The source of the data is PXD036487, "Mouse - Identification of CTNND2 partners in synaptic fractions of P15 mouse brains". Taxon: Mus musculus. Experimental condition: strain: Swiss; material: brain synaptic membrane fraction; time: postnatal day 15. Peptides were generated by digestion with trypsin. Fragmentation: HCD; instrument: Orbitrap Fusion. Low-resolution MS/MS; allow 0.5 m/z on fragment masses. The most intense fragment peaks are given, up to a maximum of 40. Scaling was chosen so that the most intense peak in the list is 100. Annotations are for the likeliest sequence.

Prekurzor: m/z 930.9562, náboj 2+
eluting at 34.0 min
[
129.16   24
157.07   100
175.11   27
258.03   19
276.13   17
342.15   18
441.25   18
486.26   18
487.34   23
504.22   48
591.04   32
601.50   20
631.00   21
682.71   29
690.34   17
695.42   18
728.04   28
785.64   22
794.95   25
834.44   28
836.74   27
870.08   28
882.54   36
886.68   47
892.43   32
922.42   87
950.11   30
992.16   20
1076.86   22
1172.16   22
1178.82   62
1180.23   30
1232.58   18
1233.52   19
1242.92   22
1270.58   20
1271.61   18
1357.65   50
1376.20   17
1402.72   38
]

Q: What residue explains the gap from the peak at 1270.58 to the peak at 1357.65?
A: The residue mass of serine (S) is 87.03, which matches the gap of 87.07.

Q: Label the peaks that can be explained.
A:
y2 276.13
y4 504.22
y10 1232.58
y12 1402.72
y14^2 794.95
b12 1270.58
b13 1357.65
b14^2 728.04
y1-H2O 129.16
y2-H2O 258.03
y4-H2O 486.26
b4-H2O 342.15
b5-H2O 441.25
y8-H2O^2 or y4-NH3 487.34
prec-H2O^2 922.42
b12 isotope 1271.61

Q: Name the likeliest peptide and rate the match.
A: {"NSASVGIIQRDESPMEK": "near certain, 99%"}

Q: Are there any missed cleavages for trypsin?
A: missed=1; after R10.

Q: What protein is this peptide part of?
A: Glycerol-3-phosphate acyltransferase 3 (Gpat3, Q8C0N2), residues 65 to 81.